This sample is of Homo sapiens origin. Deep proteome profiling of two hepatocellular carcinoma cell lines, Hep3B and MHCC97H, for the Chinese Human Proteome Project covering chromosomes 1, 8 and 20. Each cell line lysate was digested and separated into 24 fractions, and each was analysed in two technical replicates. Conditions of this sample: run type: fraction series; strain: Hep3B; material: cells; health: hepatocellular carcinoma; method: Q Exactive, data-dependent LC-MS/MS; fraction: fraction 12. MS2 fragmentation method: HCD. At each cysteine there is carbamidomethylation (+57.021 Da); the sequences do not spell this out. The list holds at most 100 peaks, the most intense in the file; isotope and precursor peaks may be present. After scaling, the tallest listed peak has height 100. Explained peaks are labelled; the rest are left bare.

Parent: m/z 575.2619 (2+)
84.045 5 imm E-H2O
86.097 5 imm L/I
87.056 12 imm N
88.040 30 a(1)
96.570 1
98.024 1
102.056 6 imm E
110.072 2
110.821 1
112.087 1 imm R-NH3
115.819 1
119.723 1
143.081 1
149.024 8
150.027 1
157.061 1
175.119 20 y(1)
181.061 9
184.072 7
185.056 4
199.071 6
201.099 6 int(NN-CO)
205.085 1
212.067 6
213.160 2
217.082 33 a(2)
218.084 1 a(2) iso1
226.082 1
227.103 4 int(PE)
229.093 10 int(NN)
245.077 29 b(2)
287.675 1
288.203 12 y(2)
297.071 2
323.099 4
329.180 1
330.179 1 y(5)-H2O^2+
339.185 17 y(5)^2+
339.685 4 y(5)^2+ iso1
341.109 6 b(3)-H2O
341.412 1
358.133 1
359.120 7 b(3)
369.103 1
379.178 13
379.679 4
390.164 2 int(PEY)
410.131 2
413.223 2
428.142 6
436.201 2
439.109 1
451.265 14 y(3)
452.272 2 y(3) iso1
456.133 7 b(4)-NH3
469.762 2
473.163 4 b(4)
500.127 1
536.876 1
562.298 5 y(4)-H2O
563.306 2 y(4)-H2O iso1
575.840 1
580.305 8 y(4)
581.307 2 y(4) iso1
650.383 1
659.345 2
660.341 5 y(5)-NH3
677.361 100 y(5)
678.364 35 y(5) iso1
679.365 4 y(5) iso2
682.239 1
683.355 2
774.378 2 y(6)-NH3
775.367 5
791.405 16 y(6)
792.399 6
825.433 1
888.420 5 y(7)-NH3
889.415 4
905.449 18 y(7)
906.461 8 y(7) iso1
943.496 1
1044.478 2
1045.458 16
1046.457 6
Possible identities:
1) DENNPEYLR (confidence 0.99)
Bonds covered: 7 of 8; Observed mass: 1148.509 Da; Stretches of unproven order: D1-E2